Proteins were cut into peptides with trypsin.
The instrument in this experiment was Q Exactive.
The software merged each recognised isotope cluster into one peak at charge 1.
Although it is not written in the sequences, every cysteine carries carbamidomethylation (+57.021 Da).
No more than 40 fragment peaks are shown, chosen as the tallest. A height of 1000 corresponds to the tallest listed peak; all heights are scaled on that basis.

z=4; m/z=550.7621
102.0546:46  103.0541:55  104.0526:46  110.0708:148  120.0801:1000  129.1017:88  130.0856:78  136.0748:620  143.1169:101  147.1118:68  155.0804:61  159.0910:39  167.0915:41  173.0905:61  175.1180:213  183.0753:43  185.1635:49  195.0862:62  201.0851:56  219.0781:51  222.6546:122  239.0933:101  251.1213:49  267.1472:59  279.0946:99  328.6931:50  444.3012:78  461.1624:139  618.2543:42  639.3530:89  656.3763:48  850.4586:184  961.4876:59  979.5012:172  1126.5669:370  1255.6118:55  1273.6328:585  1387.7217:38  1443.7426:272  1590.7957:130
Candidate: EAYDMFGIFFEGHPDLRR (prob. 99%)
Molecular formula: C101H142N26O28S
Calculated mass: 2199.0208 Da
Explained intensity: 84%
Bonds covered: 10 of 17
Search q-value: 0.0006
Precursor neutral mass: 2199.019 Da
Ion assignments:
| m/z | ion |
|---|---|
| 175.1180 | y1 |
| 444.3012 | y3 |
| 222.6546 | y3 2+ |
| 656.3763 | y5 |
| 328.6931 | y5 2+ |
| 850.4586 | y7 |
| 979.5012 | y8 |
| 1126.5669 | y9 |
| 1273.6328 | y10 |
| 1443.7426 | y12 |
| 1590.7957 | y13 |
| 201.0851 | b2 |
| 639.3530 | y5-NH3 |
| 961.4876 | y8-H2O |
| 183.0753 | b2-H2O |
| 461.1624 | b4-H2O |
| 102.0546 | a1 |
| 173.0905 | a2 |
| 167.0915 | int. GH-CO |
| 195.0862 | int. GH |
| 279.0946 | int. YD |
| 104.0526 | imm(M) |
| 110.0708 | imm(H) |
| 120.0801 | imm(F) |
| 136.0748 | imm(Y) |